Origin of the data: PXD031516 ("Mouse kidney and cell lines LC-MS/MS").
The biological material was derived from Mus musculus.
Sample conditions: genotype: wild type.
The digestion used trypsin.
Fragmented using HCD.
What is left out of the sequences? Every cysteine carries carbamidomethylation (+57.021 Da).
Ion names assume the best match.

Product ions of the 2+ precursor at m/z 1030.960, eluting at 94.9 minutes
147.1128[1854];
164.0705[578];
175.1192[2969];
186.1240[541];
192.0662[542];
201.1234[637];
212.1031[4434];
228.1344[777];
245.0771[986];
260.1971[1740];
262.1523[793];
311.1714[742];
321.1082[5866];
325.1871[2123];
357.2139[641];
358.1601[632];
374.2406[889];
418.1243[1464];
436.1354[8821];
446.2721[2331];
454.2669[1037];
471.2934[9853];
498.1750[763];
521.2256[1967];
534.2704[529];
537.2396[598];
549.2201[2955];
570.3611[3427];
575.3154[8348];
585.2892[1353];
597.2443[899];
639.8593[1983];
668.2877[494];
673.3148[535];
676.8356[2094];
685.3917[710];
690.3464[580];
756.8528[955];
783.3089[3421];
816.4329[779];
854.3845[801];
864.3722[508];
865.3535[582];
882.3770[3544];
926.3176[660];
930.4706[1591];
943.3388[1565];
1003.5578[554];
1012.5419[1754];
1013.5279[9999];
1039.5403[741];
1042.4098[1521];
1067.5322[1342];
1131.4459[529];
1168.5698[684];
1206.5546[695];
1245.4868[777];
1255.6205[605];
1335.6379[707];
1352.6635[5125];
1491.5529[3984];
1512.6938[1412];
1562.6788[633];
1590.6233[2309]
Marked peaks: [(147.1128, "y1+"), (260.1971, "y2+"), (374.2406, "y3+"), (471.2934, "y4+"), (570.3611, "y5+"), (685.3917, "y6+"), (816.4329, "y7+"), (930.4706, "y8+"), (1067.5322, "y9+"), (534.2704, "y9++"), (1168.5698, "y10+"), (1255.6205, "y11+"), (1352.6635, "y12+"), (676.8356, "y12++"), (1512.6938, "y13+"), (756.8528, "y13++"), (192.0662, "b1+"), (321.1082, "b2+"), (436.1354, "b3+"), (549.2201, "b4+"), (1131.4459, "b9+"), (1245.4868, "b10+"), (1491.5529, "b12+"), (1590.6233, "b13+"), (357.2139, "y3-NH3+"), (454.2669, "y4-NH3+"), (1335.6379, "y12-NH3+"), (418.1243, "b3-H2O+"), (164.0705, "a1+"), (521.2256, "a4+"), (212.1031, "PN internal"), (228.1344, "NI internal"), (245.0771, "ED internal"), (311.1714, "VPN internal"), (325.1871, "PNI internal"), (358.1601, "EDI internal"), (498.1750, "HNMD internal"), (537.2396, "PSTHN internal"), (668.2877, "PSTHNM internal")]
Proposed peptides: {"(+27.99)-YEDICPSTHNMDVPNIK": "85%", "another sequence or form": "15%"}
Neutral mass: 2059.905 Da | Order not shown by the fragments: none